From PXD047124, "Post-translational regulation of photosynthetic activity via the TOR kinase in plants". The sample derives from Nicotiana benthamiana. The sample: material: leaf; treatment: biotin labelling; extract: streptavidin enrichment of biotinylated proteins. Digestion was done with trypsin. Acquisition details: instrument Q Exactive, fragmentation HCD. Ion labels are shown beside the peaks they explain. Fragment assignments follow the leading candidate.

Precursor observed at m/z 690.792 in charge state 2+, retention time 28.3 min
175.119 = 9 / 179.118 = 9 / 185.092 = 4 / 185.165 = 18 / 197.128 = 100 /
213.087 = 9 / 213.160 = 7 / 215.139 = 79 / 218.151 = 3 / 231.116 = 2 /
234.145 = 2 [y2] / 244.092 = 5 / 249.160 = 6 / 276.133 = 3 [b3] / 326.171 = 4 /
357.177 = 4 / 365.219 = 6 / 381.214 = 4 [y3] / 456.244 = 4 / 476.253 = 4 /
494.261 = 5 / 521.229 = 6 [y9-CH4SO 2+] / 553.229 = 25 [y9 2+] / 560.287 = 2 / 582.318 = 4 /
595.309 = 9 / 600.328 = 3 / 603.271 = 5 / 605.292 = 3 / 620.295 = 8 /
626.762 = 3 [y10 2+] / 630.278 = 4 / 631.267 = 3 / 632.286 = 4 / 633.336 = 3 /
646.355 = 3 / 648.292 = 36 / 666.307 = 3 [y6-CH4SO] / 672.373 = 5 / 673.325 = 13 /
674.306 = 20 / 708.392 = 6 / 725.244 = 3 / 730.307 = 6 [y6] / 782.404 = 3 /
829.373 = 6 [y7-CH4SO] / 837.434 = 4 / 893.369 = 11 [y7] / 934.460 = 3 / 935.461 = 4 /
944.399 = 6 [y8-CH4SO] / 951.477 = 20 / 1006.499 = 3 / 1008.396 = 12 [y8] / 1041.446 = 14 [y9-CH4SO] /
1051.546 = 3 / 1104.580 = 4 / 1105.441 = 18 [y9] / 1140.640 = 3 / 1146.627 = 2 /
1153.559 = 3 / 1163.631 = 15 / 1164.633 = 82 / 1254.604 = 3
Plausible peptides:
* GAFPDYSM(+15.99)DFSK: strong
Modifications: oxidation on M8
Calculated mass: 1379.5704 Da
Matched intensity: 18%
Precursor neutral mass: 1379.569 Da